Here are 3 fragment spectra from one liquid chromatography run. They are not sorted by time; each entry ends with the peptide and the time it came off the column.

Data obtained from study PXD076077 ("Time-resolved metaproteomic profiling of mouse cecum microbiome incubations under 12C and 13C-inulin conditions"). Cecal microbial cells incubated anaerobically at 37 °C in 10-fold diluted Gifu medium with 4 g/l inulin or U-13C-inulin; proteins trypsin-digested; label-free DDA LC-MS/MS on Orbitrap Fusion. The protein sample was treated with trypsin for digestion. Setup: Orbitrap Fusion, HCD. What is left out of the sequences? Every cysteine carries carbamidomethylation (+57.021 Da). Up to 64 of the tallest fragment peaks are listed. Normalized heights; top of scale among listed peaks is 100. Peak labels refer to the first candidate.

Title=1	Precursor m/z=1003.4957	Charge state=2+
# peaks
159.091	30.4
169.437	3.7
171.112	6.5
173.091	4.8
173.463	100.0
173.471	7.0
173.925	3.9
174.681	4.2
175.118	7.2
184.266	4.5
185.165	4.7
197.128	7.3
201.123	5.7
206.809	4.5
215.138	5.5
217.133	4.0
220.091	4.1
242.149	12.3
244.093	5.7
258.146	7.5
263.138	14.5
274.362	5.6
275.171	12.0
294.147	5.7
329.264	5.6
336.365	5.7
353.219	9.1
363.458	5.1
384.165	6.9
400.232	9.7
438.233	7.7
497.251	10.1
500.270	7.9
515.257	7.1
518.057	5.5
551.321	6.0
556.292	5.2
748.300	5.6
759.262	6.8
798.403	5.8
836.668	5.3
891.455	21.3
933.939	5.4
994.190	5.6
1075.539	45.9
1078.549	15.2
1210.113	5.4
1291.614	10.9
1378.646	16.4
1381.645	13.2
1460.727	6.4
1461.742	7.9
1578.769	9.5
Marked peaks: y10 1075.539; W immonium 159.091; y8 891.455; y13 1378.646; b3 242.149; y3 275.171; y12 1291.614; b5-H2O 497.251; y15 1578.769; y4 438.233; y3-NH3 258.146; b5 515.257; b2 171.112; y5 551.321; y2-NH3 201.123
Best match: IGAWSLSSEPSPQDLYGAK (high)
RT (min): 61.3

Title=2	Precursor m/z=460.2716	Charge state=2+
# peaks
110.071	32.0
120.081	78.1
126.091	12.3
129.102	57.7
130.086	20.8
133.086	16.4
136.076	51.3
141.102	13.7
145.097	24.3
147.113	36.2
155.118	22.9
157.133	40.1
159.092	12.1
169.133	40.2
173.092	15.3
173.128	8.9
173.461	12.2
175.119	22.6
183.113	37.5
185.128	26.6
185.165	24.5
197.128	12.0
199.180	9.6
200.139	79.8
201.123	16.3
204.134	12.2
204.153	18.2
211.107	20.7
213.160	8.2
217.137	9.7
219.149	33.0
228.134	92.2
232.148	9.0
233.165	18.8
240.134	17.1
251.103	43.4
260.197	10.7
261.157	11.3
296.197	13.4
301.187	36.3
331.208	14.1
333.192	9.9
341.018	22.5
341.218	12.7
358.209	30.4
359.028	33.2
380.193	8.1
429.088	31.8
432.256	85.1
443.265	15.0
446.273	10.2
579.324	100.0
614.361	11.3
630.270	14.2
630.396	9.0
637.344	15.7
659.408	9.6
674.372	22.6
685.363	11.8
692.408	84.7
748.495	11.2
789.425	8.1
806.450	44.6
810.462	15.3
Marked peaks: y5 579.324; b2 228.134; y4 432.256; y6 692.408; a2 200.139; F immonium 120.081; y7 806.450; y1 175.119; b2-NH3 211.107; y3 331.208; b3 341.218; y7-NH3 789.425
Best match: INLFTVGR (high)
RT (min): 45.0

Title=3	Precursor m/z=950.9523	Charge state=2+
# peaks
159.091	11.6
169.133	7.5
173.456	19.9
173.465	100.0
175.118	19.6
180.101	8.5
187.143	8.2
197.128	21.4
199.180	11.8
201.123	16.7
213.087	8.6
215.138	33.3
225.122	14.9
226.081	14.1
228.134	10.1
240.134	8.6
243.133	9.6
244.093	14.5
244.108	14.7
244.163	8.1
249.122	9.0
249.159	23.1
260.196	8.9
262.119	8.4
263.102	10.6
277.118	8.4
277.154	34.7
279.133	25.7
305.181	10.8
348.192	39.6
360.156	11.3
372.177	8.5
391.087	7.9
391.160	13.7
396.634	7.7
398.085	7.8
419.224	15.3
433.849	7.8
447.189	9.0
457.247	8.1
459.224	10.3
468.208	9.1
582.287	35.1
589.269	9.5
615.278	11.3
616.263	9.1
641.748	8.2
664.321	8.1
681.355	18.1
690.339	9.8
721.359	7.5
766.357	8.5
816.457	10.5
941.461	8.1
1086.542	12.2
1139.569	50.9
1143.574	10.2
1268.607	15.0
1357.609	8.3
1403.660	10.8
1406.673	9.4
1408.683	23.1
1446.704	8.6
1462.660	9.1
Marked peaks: y10 1139.569; y5 582.287; a2 215.138; y6 681.355; y4 419.224; y11 1268.607; b2-H2O 225.122; internal-ENF 391.160; b5-H2O 615.278; internal-PDF 360.156; y3 305.181; internal-PDFV 459.224; b2 243.133; b4-H2O 468.208; b5-NH3 616.263; b3 372.177; internal-PDFVVY 721.359
Best match: ELENFEPDFVVYNASK (high)
RT (min): 65.1